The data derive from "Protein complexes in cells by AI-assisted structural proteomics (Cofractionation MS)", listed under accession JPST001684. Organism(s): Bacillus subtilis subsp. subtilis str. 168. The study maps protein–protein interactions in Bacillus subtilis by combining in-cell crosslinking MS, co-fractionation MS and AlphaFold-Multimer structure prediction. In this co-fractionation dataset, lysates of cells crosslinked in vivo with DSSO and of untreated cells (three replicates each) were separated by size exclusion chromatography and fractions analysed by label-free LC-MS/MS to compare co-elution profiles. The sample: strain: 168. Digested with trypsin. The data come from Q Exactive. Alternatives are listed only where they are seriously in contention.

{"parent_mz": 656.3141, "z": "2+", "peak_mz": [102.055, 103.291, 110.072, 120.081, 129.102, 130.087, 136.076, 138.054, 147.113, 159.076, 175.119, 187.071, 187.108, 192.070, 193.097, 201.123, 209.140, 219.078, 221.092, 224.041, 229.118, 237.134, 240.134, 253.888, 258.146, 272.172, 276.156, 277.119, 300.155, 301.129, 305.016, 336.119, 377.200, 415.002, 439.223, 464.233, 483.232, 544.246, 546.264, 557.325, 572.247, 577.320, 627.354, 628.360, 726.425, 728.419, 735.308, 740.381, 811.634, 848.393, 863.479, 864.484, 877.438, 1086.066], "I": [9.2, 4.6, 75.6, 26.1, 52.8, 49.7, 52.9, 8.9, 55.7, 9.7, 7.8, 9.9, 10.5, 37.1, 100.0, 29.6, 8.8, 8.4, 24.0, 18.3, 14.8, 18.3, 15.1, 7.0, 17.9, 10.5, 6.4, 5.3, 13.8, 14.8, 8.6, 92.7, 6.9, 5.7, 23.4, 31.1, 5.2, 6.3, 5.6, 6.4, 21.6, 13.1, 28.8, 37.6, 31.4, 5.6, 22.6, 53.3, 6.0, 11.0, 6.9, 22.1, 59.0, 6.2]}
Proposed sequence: GYDVHYISTEK
Probability: 0.99
Other possibilities: none close
PTMs: none; Chemical formula: C59H86N14O20; Matched intensity: 69%; From protein: Uncharacterized UDP-glucosyltransferase YdhE (ydhE, O05496); Location: 29-39; Taxon: Bacillus subtilis; Precursor neutral mass: 1310.614 Da
Matched peaks: 102.055 (imm(E)) | 110.072 (imm(H)) | 129.102 (y1-H2O) | 130.087 (y1-NH3) | 136.076 (imm(Y)) | 147.113 (y1) | 193.097 (a2) | 201.123 (int. IS) | 209.140 (int. VH-CO) | 221.092 (b2) | 237.134 (int. VH) | 258.146 (y2-H2O) | 276.156 (y2) | 301.129 (int. HY) | 336.119 (b3) | 377.200 (y3) | 439.223 (y7²⁺) | 464.233 (y4) | 546.264 (y9²⁺) | 572.247 (b5) | 577.320 (y5) | 735.308 (b6) | 740.381 (y6) | 848.393 (b7) | 877.438 (y7)